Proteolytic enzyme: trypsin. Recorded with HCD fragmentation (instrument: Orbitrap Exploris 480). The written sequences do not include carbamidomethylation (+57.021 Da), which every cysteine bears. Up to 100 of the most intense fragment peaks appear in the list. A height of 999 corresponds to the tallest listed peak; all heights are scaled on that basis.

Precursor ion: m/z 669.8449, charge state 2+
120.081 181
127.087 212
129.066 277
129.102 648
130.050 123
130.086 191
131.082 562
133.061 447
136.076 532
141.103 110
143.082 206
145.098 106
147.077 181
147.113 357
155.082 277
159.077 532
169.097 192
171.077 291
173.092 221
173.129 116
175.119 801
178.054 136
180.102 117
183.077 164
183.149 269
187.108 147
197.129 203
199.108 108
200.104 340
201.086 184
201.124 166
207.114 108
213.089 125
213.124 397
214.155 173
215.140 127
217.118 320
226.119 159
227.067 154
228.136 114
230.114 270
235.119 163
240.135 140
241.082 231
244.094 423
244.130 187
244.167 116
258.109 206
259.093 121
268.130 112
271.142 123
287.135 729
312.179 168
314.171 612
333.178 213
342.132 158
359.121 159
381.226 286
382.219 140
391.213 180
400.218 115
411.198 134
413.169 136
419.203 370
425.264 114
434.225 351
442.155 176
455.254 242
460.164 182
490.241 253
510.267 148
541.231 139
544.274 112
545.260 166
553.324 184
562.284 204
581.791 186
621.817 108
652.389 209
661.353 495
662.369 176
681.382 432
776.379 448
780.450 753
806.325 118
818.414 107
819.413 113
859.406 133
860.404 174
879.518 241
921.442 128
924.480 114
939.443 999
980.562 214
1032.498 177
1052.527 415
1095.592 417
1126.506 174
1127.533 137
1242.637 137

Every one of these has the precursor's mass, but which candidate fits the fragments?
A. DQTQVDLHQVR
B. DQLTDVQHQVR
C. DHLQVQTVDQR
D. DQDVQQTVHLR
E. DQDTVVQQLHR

Choice E (DQDTVVQQLHR). The b and y ions that match come to 4 for A, 3 for B, 1 for C, 6 for D and 12 for E.

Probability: 0.99
Ion assignments: 175.119 [y1]; 312.179 [y2]; 425.264 [y3]; 553.324 [y4]; 681.382 [y5]; 780.450 [y6]; 879.518 [y7]; 980.562 [y8]; 1095.592 [y9]; 244.094 [b2]; 359.121 [b3]; 460.164 [b4]; 382.219 [y6-NH3 2+]; 227.067 [b2-NH3]; 442.155 [b4-H2O]; 541.231 [b5-H2O]